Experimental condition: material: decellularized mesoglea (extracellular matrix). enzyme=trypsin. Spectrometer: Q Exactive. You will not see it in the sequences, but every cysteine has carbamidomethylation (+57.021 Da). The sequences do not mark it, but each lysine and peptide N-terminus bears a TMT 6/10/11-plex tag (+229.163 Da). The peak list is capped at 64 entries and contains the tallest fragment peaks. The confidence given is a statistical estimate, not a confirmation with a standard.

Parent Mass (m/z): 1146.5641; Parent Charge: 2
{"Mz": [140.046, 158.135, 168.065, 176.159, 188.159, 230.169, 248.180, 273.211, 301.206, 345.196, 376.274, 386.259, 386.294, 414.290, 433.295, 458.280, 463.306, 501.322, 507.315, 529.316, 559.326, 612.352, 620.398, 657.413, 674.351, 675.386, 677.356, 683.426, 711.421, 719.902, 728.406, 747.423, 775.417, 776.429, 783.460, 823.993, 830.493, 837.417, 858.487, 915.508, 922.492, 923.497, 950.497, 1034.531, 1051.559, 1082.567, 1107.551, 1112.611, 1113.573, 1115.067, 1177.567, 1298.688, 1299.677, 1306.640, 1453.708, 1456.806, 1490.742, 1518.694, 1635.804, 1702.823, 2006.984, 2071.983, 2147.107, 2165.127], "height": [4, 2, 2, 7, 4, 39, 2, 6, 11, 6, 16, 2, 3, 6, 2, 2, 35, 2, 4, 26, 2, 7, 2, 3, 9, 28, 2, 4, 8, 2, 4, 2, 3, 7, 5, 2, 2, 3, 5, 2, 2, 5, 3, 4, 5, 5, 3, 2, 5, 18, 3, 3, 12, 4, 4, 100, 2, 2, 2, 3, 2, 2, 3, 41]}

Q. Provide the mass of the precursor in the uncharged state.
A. 2291.114 Da, the result of (m/z minus 1.00728) times 2.

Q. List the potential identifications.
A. ALDM(+15.99)VFGM(+15.99)DQFTPDSK [firm, 99%]

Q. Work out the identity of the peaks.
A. cleaved tag at 230.169, y2 at 463.306, y4 at 675.386, b3 at 529.316, y1 at 376.274, b1 at 301.206, b5-CH4SO at 711.421, y5 at 776.429, b4-CH4SO at 612.352, a1 at 273.211, b2 at 414.290, y6 at 923.497, b6-CH4SO at 858.487, y7 at 1051.559, y10-CH4SO at 1306.640, y11-CH4SO at 1453.708, y7-NH3 at 1034.531, a2 at 386.294, b9-CH4SO at 1177.567, b5 at 775.417, b6 at 922.492, a3 at 501.322, b7-CH4SO at 915.508, a5 at 747.423

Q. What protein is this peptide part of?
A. Uncharacterized protein (NEMVEDRAFT_v1g216814, A7SSK6), residues 97 to 112.

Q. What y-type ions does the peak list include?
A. y1, y2, y4, y5, y6 and y7.

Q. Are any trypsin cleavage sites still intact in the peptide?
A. No missed cleavages.

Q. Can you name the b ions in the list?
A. b1, b2, b3, b5 and b6.